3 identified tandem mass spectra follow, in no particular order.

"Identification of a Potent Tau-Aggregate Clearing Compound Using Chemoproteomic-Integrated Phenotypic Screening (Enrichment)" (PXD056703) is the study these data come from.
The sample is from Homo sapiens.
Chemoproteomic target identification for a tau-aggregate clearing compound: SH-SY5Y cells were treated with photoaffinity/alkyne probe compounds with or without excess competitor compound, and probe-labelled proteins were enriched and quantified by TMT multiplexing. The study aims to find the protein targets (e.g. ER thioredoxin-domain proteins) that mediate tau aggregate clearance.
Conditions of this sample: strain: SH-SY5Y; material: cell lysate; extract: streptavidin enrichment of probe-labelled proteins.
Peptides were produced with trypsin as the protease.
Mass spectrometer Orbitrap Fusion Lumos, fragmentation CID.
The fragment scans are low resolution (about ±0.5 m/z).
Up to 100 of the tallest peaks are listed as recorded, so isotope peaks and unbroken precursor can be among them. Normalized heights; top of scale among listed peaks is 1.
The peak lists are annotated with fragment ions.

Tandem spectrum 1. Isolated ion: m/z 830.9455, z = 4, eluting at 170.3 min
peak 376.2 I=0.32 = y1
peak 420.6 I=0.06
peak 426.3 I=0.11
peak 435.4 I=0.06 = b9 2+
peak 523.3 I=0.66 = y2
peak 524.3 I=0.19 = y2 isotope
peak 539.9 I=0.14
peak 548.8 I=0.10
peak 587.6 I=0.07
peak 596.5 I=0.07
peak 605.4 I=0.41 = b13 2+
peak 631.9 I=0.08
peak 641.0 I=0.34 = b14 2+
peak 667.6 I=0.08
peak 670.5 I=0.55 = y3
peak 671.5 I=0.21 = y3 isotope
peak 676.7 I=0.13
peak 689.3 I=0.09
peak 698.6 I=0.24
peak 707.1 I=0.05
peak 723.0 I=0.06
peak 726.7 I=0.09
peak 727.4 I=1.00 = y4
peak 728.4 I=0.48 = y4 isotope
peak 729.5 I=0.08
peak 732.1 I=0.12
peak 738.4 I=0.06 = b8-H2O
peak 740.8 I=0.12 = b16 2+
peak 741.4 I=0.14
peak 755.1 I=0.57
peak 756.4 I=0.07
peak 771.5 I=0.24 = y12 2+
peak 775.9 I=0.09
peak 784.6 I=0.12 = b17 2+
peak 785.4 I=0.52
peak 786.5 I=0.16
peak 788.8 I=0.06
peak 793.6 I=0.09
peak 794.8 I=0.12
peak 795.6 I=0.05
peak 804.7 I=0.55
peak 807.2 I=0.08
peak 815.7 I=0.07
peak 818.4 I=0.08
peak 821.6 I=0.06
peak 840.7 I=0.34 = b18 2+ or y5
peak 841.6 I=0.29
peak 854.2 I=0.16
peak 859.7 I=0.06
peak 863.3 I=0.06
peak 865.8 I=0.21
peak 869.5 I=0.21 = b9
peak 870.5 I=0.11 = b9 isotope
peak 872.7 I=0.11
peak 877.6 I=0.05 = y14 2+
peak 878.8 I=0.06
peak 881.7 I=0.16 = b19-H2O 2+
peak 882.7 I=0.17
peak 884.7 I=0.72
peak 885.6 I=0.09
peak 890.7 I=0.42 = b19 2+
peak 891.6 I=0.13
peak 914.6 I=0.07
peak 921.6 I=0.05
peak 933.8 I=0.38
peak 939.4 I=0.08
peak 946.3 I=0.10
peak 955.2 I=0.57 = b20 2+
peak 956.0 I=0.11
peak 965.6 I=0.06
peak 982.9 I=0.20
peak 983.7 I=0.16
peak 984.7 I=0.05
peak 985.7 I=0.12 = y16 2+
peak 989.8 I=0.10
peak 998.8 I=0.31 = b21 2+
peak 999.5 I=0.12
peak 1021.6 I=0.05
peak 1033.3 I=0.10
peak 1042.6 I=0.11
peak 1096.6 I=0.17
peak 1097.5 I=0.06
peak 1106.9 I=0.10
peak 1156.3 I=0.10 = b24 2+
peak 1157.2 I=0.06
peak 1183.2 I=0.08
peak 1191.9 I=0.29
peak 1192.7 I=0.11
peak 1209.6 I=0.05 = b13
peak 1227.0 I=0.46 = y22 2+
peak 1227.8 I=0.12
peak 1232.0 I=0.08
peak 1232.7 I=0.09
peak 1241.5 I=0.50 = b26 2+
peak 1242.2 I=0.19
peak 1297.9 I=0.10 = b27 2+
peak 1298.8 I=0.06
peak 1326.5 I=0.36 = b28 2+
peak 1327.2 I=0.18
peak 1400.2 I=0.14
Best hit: RTGPAATTLPDGAAAESLVESSEVAVIGFFK[+229.1629] (secure)
Modifications: a TMT 6/10/11-plex tag on K31; Formula: C145[13C]4H239N36[15N]O48; Bond coverage: 15 of 30; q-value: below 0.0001; Precursor neutral mass: 3319.753 Da

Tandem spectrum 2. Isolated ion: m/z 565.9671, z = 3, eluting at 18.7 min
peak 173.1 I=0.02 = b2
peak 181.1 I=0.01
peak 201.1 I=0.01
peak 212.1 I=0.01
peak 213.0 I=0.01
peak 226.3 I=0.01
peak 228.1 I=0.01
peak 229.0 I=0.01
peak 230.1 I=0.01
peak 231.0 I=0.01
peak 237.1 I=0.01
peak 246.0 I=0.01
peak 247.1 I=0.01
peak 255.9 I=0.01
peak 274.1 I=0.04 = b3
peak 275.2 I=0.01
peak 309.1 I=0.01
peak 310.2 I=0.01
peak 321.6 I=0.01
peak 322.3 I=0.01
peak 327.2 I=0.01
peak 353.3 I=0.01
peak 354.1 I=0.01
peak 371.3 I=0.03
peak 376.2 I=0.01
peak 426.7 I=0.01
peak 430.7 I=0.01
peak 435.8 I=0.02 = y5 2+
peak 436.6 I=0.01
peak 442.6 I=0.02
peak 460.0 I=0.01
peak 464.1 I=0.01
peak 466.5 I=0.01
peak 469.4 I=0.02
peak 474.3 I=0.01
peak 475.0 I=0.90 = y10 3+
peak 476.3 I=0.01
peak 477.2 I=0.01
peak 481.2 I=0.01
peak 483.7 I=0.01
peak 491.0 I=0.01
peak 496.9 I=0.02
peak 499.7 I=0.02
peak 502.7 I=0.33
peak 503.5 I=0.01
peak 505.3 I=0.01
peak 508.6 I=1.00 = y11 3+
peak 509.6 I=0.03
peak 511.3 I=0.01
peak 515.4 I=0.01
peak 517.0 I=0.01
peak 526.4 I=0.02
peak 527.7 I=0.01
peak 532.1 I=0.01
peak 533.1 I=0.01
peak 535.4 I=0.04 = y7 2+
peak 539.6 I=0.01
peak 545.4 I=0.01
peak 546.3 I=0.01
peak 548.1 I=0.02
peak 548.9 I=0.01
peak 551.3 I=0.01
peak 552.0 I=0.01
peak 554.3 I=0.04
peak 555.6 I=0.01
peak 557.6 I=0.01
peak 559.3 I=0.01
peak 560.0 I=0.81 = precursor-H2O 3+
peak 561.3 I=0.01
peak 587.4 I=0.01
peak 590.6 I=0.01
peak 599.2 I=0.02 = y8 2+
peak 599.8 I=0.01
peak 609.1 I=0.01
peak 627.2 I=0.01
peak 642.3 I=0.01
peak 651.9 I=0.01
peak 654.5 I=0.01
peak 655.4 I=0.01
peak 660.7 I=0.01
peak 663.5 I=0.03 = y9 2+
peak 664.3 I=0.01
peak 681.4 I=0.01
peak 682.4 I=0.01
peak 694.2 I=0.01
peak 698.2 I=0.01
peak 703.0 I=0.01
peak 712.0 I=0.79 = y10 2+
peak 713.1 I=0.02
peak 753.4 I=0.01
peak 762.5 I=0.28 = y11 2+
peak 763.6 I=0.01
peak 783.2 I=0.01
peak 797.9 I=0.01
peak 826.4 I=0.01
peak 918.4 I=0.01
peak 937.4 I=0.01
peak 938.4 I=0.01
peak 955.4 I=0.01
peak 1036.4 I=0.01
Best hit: TATPQQAQEVHEK[+229.1629] (secure)
Modifications: a TMT 6/10/11-plex tag on K13; Formula: C69[13C]4H119N20[15N]O25; Bond coverage: 6 of 12; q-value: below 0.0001; Precursor neutral mass: 1694.879 Da

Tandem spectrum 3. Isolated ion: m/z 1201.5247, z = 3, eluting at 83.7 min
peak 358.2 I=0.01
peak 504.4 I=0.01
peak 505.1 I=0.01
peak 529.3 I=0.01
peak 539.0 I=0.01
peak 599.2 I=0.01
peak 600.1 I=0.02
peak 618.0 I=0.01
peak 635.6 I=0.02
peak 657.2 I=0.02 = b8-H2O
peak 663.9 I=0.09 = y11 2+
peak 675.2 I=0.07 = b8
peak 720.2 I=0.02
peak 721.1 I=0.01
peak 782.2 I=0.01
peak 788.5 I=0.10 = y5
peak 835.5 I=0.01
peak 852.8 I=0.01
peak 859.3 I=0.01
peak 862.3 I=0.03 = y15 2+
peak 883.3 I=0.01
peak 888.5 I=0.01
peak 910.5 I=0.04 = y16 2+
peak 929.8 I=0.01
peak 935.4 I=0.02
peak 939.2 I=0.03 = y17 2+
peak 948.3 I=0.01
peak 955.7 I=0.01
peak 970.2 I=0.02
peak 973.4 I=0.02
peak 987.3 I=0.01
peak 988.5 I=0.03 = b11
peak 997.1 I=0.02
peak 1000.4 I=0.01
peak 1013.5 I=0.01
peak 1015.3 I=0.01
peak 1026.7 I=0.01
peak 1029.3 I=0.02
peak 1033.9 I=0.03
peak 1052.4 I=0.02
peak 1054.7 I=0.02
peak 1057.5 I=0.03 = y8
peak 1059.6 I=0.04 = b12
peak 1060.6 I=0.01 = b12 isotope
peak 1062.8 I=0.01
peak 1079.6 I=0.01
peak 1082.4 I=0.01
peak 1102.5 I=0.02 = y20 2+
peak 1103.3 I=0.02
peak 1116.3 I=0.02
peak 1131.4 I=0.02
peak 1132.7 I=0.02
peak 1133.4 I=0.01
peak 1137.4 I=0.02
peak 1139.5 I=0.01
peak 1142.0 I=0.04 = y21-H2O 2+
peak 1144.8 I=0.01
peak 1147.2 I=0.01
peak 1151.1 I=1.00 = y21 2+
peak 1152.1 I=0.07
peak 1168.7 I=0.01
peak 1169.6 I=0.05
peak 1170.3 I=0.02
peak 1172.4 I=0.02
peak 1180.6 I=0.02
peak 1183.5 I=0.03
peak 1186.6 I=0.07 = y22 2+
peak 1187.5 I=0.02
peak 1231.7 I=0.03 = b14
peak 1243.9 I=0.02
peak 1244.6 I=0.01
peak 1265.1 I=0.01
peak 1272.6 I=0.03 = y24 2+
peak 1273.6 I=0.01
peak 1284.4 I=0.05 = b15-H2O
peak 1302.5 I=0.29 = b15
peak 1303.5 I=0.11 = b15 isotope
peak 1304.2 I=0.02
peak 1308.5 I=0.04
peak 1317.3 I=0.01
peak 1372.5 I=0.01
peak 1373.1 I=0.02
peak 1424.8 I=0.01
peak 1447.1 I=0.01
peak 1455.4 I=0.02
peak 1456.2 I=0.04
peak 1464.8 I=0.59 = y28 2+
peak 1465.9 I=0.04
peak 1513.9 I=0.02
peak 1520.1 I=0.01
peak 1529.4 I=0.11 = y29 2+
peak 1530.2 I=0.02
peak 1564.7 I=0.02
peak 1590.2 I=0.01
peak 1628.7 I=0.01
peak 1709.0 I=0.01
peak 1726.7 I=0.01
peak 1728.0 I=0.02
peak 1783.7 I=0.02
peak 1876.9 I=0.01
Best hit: GGGGDMAEPSEAGDAPPDDGPPGELGPDGPDGPEEK[+229.1629] (secure)
Modifications: a TMT 6/10/11-plex tag on K36; Formula: C146[13C]4H225N38[15N]O62S; Bond coverage: 13 of 35; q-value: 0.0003; Precursor neutral mass: 3601.552 Da